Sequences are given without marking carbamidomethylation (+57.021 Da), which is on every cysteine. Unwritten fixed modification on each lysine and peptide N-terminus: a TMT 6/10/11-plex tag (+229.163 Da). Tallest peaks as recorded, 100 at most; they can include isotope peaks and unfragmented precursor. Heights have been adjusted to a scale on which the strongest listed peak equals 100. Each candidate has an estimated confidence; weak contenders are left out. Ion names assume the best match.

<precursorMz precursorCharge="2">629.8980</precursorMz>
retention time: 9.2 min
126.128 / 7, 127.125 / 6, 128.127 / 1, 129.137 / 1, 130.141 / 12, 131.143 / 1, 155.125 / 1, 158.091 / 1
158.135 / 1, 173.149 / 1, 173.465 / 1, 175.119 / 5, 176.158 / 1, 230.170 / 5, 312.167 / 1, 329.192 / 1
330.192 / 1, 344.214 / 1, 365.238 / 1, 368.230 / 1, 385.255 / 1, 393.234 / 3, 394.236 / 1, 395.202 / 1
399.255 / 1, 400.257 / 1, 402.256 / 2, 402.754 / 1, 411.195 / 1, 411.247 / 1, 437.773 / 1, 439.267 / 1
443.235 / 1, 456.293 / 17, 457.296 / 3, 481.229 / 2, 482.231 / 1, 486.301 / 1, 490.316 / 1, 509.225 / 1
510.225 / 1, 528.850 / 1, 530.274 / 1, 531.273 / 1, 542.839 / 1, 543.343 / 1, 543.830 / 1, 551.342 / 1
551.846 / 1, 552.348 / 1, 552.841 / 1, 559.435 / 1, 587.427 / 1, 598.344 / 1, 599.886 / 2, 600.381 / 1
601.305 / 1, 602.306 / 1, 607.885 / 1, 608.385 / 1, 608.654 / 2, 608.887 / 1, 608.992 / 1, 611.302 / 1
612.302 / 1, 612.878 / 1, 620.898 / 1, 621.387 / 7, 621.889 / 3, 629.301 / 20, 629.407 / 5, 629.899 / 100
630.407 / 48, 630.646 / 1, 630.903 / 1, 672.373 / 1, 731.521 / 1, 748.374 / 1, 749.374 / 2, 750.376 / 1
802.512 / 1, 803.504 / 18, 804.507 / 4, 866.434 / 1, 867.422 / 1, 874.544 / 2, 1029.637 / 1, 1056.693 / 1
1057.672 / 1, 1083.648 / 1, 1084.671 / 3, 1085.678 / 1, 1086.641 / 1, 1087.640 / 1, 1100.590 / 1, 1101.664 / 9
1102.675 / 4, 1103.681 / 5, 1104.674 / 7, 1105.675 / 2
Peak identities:
126.128: tag reporter
127.125: tag reporter
128.127: tag reporter
129.137: tag reporter
130.141: tag reporter
131.143: tag reporter
158.091: y1-NH3
175.119: y1
230.170: cleaved tag
368.230: y3-NH3
385.255: y3
437.773: b4^2+
439.267: y4-NH3
456.293: y4
457.296: y4 iso1
486.301: b5^2+
542.839: b6^2+
543.343: b6^2+ iso1
559.435: a1
587.427: b1
620.898: precursor-H2O^2+
621.387: precursor-NH3^2+
621.889: precursor-NH3^2+ iso1
629.899: precursor^2+
630.407: precursor^2+ iso1
630.903: precursor^2+ iso2
672.373: y6
803.504: b3
804.507: b3 iso1
874.544: b4
1084.671: b6
1085.678: b6 iso1
Likeliest peptide: KTDAPLR - 0.75; something else - 0.25
Precursor neutral mass: 1257.781 Da

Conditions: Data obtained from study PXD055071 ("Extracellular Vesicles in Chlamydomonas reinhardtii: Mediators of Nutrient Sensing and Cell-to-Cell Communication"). Biological source: Chlamydomonas reinhardtii. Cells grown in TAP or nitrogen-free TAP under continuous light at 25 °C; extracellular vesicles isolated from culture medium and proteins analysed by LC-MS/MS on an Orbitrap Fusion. The sample: material: extracellular vesicles from culture medium. Digestion: trypsin. The instrument was Orbitrap Fusion, and the fragmentation method was HCD.